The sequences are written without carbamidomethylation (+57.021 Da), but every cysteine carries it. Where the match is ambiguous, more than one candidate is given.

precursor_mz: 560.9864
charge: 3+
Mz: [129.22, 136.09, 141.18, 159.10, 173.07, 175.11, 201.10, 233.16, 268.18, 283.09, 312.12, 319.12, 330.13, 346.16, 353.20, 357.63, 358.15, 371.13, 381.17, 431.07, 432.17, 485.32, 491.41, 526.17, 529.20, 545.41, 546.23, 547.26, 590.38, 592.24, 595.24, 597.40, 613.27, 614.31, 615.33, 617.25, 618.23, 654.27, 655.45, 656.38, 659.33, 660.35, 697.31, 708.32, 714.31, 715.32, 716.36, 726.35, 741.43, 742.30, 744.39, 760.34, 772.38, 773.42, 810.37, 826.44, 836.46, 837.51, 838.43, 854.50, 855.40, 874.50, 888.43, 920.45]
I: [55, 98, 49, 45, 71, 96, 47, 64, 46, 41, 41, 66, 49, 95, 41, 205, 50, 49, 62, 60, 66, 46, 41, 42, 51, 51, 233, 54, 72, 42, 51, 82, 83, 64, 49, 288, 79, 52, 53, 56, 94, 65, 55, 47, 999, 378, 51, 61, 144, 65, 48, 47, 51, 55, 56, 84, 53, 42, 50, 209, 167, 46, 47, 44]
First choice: KLPFTPGLIPANQER (confident)
Modifications: none | Molecular formula: C77H125N21O21 | Calculated mass: 1679.9359 Da | Explained intensity: 52% | Bonds covered: 7 of 14 | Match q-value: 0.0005 | Species: Trichodesmium erythraeum | Residues whose order the peaks leave open: K1-G7, Q13-E14
Peak labels:
175.11	y1
432.17	y3
546.23	y4
617.25	y5
714.31	y6
357.63	y6^2
741.43	b7
854.50	b8
529.20	y4-NH3
697.31	y6-NH3
836.46	b8-H2O
826.44	a8
547.26	y4 isotope
618.23	y5 isotope
715.32	y6 isotope
742.30	b7 isotope

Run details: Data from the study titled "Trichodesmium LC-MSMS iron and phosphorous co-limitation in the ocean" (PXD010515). The sample analysed here came from Trichodesmium erythraeum IMS101. Conditions of this sample: strain: IMS101. Peptides were produced with trypsin as the protease. Note that the instrument was Orbitrap Fusion. The fragment scans are low resolution (about ±0.5 m/z).